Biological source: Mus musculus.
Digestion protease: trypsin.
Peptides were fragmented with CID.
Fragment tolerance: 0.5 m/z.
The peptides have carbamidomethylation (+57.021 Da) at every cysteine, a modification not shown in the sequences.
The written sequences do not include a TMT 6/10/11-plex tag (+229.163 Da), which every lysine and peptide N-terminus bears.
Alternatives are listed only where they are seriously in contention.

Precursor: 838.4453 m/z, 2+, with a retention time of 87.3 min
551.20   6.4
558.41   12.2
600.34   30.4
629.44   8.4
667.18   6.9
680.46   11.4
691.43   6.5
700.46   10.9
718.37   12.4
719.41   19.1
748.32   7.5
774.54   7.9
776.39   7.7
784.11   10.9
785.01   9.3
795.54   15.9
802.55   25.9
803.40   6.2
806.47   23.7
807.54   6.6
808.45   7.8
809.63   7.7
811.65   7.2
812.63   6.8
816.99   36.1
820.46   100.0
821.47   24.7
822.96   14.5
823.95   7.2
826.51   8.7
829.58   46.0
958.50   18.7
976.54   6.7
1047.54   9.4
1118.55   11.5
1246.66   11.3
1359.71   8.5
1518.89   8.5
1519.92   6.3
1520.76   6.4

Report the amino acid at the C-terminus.
Residue: arginine (R).

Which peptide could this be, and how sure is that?
SLQAAEEQLSQSR (prob. 99%)

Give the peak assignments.
718.37 y6 | 976.54 y8 | 1047.54 y9 | 1118.55 y10 | 1246.66 y11 | 1359.71 y12 | 680.46 y12++ | 558.41 b3 | 629.44 b4 | 700.46 b5 | 958.50 b7 | 829.58 p-H2O++

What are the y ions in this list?
y6, y8, y9, y10, y11 and y12.

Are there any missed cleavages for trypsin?
No missed cleavages.

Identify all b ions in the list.
b3, b4, b5 and b7.

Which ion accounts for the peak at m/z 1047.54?
That's y9 at m/z 1047.54, in other words the last 9 residues (AEEQLSQSR), charge 1+.